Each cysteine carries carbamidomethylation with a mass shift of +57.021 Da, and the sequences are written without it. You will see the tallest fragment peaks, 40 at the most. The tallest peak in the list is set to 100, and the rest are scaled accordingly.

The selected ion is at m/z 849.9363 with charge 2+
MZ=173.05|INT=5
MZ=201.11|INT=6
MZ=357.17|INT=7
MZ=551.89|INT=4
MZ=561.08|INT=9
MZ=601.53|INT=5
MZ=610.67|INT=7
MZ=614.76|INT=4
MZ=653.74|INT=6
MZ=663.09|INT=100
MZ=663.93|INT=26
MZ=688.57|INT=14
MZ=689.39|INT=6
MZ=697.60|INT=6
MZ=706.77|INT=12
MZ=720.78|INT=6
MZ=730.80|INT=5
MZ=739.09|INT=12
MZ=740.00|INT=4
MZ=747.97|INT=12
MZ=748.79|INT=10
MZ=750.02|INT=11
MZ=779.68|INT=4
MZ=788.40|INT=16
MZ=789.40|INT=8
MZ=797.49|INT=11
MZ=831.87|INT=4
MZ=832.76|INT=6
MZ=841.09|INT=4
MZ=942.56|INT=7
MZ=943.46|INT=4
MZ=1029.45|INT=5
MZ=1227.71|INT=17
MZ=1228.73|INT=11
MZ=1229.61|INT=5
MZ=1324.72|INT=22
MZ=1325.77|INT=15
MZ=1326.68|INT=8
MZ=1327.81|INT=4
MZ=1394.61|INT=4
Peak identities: 689.39 -> y_8 | 942.56 -> y_10 +PR | 1029.45 -> y_11 +S | 1227.71 -> y_13 +PT | 1324.72 -> y_14 +P | 663.09 -> y_14^2+ | 706.77 -> y_15^2+ +S | 750.02 -> y_16^2+ +S | 201.11 -> b_2 +TV | 747.97 -> b_16^2+ | 797.49 -> b_17^2+ +V | 357.17 -> b_4-H2O | 688.57 -> b_15-H2O^2+ | 739.09 -> b_16-H2O^2+ | 788.40 -> b_17-H2O^2+ | 173.05 -> a_2 | 841.09 -> precursor-H2O^2+ | 943.46 -> y_10 iso1 | 1228.73 -> y_13 iso1 | 1325.77 -> y_14 iso1
Peptide: TVSSPPTSPRPGSAATVS (confidence 0.99)
Calculated monoisotopic mass: 1697.8584 Da
Explained intensity: 69%
Observed mass: 1697.858 Da

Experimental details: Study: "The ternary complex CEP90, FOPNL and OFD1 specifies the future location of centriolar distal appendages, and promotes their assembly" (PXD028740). The sample comes from Homo sapiens. Experimental condition: strain: HEK293 Flp-In T-REx; material: centrosome-nucleus complexes; extract: streptavidin pull-down (BioID). The proteins were cleaved with trypsin. How were the spectra acquired? On Orbitrap Fusion, using CID. Expect fragment mass errors of up to 0.5 m/z.